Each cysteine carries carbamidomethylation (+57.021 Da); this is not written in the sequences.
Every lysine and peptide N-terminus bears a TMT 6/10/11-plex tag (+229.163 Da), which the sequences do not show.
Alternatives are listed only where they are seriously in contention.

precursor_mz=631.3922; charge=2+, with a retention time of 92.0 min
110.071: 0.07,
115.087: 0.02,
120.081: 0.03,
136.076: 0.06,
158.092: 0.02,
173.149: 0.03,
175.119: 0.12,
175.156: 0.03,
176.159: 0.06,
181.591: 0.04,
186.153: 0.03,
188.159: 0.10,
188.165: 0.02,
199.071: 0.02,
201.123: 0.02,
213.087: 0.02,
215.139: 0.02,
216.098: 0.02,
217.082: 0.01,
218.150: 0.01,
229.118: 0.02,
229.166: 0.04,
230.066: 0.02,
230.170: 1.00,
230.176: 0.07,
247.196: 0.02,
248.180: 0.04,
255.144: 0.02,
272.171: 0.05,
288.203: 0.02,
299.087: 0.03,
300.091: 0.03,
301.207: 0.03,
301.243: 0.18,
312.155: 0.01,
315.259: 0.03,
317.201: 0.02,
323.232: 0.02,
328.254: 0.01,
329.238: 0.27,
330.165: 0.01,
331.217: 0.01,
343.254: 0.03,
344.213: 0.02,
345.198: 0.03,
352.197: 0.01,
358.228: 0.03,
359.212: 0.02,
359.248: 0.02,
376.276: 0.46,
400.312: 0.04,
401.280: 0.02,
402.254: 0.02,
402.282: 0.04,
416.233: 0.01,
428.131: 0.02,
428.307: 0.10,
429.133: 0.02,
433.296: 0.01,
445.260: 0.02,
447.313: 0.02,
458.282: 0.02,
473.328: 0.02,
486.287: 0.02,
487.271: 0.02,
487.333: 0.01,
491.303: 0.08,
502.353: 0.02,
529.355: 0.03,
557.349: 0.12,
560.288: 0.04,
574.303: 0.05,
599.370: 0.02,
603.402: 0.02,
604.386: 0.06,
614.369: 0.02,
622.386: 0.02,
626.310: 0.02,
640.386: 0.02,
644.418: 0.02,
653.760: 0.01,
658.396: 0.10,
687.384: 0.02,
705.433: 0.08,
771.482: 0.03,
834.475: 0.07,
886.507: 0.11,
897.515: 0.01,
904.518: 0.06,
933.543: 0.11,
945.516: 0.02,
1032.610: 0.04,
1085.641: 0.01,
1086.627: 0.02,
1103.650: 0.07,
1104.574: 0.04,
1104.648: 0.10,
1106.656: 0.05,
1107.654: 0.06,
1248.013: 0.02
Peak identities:
230.170 intact tag
301.243 a1
312.155 int. VET-18
329.238 b1
330.165 int. VET
344.213 y4-18^2
359.248 y1-17
376.276 y1
400.312 a2
428.307 b2
491.303 y2
529.355 a3
557.349 b3
604.386 y3
622.386 precursor-18^2
640.386 b4-18
658.396 b4
705.433 y4
771.482 b5
834.475 y5
886.507 b6
933.543 y6
Sequences that fit:
1. VVETLDK: 99%
Mods: only the fixed ones; Elemental formula: C51[13C]8H102N10[15N]2O17; Calculated mass: 1260.7695 Da; Error: +0.3 ppm; Share of listed intensity explained: 56%; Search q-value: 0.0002

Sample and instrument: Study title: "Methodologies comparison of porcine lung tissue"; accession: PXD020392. Source species: Sus scrofa domesticus. Experimental condition: material: lung tissue; tmt mix: control and hydrogen sulfide inhalation lung samples; fraction: fraction 4. The digest was prepared with trypsin. Mass spectrometer: Orbitrap Fusion Lumos. Fragmentation method: HCD.